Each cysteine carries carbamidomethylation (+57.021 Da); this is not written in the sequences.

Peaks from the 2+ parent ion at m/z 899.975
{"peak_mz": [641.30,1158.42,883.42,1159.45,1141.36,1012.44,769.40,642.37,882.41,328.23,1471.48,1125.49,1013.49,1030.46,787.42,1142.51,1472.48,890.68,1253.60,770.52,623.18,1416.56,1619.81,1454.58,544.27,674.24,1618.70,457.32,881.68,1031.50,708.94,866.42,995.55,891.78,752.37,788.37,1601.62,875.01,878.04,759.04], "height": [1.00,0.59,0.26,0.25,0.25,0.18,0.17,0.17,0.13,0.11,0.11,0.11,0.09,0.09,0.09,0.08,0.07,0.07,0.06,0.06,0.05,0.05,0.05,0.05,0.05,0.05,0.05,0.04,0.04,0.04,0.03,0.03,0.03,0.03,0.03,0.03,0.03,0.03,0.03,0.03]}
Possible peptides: {"GLIVYQLENQPSEFR(+6)": "99%"}
Modified residues: a heavy SILAC label on R15 | Molecular formula: C75[13C]6H125N21O25 | Bonds covered: 11 of 14 | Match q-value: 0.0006
Assigned peaks:
- 328.23: y_2
- 457.32: y_3
- 544.27: y_4
- 641.30: y_5
- 642.37: y_5 iso1
- 674.24: b_6
- 708.94: y_11^2
- 752.37: y_6-NH3
- 769.40: y_6
- 787.42: b_7
- 788.37: b_7 iso1
- 866.42: y_7-NH3
- 883.42: y_7
- 995.55: y_8-NH3
- 1012.44: y_8
- 1030.46: b_9
- 1031.50: b_9 iso1
- 1125.49: y_9
- 1158.42: b_10
- 1159.45: b_10 iso1
- 1253.60: y_10
- 1416.56: y_11
- 1454.58: b_13-NH3
- 1601.62: b_14-NH3
- 1618.70: b_14
- 1619.81: b_14 iso1

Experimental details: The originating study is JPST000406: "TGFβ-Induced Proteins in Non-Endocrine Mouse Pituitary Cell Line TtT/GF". The sample was sourced from Mus musculus. Sample details: strain: TtT/GF; material: cultured cells; silac mix: vehicle (light) and TGFβ (heavy); fraction: fraction 4. Digestion of the proteins employed trypsin. Data were collected on LTQ Orbitrap. Fragment m/z values are accurate only to about 0.5.